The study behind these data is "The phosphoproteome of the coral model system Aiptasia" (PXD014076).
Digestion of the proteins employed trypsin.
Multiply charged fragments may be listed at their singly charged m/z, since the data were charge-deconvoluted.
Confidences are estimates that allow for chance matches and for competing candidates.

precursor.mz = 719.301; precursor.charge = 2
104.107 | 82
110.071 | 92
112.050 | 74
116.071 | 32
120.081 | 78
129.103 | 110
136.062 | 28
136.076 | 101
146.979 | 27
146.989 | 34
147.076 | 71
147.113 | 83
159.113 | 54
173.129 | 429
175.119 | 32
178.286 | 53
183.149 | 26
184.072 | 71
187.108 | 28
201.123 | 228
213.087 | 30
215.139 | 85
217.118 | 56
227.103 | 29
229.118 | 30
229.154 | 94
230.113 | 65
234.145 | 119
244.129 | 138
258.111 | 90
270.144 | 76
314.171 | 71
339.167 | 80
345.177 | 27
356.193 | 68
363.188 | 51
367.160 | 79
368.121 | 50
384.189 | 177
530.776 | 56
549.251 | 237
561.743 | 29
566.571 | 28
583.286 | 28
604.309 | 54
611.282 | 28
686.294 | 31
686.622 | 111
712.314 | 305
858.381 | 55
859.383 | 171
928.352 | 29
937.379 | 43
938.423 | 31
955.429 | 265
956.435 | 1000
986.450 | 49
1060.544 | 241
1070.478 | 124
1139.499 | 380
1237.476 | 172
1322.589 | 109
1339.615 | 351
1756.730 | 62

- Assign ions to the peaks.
  147.113 is y1 +K | 234.145 is y2 +S | 363.188 is y3 +E | 549.251 is y5 +AD | 712.314 is y6 +Y | 859.383 is y7 +F | 956.435 is y8 +P | 1070.478 is y9 +N | 1237.476 is y10 +S(+79.97) | 201.123 is b2 +SI | 368.121 is b3 +S(+79.97) | 129.103 is y1-18 | 217.118 is y2-17 | 345.177 is y3-18 | 938.423 is y8-18 | 1139.499 is y10-98 | 270.144 is b3-98 | 384.189 is b4-98 | 173.129 is a2 | 120.081 is F immonium | 136.076 is Y immonium

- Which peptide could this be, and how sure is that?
  SIS(+79.97)NPFYADESK
Chance of being right: 0.99

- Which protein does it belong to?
  Delta-like protein (A0A913YSQ6), residues 779 to 790 (other genes whose proteins hold it: 1).

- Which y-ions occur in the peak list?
  y1, y2, y3, y5, y6, y7, y8, y9 and y10.

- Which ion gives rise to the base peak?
  The peak at m/z 956.435 belongs to y8, i.e. the last 8 residues (PFYADESK), charge 1+.

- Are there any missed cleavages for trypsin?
  No.